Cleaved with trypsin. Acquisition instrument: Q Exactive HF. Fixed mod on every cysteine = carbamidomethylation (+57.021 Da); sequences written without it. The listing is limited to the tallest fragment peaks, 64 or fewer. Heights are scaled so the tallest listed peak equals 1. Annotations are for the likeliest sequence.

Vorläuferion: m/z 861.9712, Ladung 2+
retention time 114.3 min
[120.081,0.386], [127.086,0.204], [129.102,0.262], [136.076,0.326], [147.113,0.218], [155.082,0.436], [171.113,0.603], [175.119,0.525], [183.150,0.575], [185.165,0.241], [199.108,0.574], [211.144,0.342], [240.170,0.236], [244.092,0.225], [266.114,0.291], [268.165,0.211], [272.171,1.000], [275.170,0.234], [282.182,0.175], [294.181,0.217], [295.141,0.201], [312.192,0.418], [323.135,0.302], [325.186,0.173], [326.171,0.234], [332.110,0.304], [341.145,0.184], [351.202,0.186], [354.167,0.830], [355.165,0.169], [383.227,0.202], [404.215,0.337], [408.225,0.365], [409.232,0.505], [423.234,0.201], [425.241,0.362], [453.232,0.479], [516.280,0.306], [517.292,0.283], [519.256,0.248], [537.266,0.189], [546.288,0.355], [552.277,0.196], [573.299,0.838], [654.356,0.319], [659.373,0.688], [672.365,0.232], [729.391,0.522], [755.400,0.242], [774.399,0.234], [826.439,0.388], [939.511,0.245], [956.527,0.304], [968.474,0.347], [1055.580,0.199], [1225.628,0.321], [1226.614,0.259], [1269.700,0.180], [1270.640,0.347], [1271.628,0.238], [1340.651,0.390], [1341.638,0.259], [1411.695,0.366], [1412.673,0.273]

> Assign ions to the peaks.
129.102: y1-H2O
147.113: y1
266.114: b3-H2O
323.135: b4-H2O
341.145: b4
516.280: y5
537.266: b6-H2O
573.299: y6
654.356: y7-H2O
672.365: y7
729.391: y8
956.527: y10
1055.580: y11
1269.700: y13

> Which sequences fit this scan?
- EGPGITLVNIGVGPSNAK (0.99)

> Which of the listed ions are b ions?
b4.